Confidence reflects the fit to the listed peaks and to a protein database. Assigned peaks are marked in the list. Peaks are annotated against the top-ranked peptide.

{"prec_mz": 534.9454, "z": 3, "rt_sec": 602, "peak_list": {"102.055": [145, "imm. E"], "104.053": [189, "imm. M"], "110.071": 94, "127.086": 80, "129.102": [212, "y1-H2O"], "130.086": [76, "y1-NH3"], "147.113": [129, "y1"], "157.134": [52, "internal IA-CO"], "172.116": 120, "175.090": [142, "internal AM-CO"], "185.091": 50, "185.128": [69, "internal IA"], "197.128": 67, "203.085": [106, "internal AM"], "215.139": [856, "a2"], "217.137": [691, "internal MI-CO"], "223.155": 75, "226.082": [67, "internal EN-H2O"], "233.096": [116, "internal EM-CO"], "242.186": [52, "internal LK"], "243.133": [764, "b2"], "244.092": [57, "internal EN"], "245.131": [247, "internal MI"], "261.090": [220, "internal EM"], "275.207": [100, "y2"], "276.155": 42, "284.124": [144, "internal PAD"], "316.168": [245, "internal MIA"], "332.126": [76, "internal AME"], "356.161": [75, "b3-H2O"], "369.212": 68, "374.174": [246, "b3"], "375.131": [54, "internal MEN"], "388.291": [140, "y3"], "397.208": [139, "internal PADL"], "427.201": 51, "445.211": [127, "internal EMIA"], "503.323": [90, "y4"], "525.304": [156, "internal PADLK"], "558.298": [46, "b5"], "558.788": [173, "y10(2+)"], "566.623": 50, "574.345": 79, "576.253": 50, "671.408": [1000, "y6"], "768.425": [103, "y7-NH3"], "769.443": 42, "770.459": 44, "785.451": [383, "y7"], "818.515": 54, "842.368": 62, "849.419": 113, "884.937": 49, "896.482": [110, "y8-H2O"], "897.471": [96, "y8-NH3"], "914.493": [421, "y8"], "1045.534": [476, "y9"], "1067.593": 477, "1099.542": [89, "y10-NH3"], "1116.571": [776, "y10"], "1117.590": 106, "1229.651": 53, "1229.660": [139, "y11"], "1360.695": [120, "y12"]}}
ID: LEMIAMENPADLKK
ID confidence: high, 99%
PTMs: none; Explained intensity: 84%; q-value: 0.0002; Neutral mass: 1601.814 Da; Residues the ladder does not order: L1-E2, P9-A10

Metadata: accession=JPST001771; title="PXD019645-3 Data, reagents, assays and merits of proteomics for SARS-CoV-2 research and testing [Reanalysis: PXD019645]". Sample details: material: cells. Digest: trypsin. The instrument in this experiment was Orbitrap Fusion Lumos.